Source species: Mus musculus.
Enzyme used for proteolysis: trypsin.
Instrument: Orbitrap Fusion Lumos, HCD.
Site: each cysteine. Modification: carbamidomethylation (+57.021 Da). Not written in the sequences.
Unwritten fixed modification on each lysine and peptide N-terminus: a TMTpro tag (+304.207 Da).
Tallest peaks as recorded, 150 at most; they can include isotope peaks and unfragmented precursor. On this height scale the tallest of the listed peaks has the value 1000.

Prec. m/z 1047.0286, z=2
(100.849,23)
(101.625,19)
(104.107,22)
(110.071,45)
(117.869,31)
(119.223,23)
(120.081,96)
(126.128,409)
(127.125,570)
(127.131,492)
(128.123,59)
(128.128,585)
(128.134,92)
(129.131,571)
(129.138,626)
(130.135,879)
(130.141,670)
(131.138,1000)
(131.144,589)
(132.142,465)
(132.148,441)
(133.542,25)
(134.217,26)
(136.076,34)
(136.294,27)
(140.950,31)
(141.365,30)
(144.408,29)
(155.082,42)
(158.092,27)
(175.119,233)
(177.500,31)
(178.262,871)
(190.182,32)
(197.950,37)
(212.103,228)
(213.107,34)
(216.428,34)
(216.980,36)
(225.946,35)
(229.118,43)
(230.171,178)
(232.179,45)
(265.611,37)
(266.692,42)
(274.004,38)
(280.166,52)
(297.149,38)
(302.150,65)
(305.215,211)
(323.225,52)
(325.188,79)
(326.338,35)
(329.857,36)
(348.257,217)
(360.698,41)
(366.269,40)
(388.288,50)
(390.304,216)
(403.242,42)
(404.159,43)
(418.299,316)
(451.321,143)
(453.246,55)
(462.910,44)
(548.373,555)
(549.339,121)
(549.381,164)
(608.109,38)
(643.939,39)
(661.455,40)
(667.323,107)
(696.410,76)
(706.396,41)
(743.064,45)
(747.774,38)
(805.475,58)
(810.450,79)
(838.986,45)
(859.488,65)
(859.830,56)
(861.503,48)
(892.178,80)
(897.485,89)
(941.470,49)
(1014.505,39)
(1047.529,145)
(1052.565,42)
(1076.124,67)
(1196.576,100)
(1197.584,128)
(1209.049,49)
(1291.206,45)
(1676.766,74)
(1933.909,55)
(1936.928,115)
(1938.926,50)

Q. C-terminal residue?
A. R = arginine.

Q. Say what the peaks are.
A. {"131.138": "reporter", "130.135": "reporter", "130.141": "reporter", "129.138": "reporter", "131.144": "reporter", "128.128": "reporter", "129.131": "reporter", "127.125": "reporter", "127.131": "reporter", "132.142": "reporter", "132.148": "reporter", "126.128": "reporter", "418.299": "b1", "175.119": "y1", "390.304": "a1", "305.215": "tag ion", "1197.584": "y10 iso1", "549.339": "b2", "667.323": "y5", "1196.576": "y10", "120.081": "F immonium", "128.134": "reporter", "897.485": "b5", "810.450": "b4", "696.410": "b3", "302.150": "internal PGF", "128.123": "reporter", "404.159": "y3-NH3", "158.092": "y1-NH3"}

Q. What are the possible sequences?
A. LMFNSPGFVEFVMDR
Posterior probability: 0.99